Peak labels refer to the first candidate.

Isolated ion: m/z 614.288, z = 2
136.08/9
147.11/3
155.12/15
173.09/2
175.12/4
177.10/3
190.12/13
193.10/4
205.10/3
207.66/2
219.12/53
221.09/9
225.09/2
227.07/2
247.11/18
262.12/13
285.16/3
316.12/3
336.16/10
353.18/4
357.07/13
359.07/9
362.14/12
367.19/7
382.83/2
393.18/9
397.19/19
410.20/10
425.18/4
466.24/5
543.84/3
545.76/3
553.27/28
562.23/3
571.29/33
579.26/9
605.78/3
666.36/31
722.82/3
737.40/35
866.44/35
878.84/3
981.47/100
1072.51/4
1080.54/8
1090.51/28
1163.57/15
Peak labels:
175.12 y1
466.24 y4
553.27 y5
666.36 y6
737.40 y7
866.44 y8
981.47 y9
1080.54 y10
247.11 b2
362.14 b3
219.12 a2
605.78 parent-NH3++
193.10 int. GY-CO
221.09 int. GY
316.12 int. DEA
136.08 imm Y
First choice: M[Oxidation]VDEALSAGYR
Chance of being right: 99%
Modifications: oxidation on M1
Formula: C51H82N14O19S
Cleavages seen: 8 of 10
Organism: Trichoplusia ni
Measured neutral mass: 1226.561 Da

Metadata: The study's record names Spodoptera frugiperda and Trichoplusia ni. Recorded for this sample: strain: High Five; material: cells; extract: tryptic peptides, high pH reversed-phase prefractionated; method: MaxQuant Andromeda peak list, HCD FTMS. The proteins had been digested by trypsin. The software merged each recognised isotope cluster into one peak at charge 1.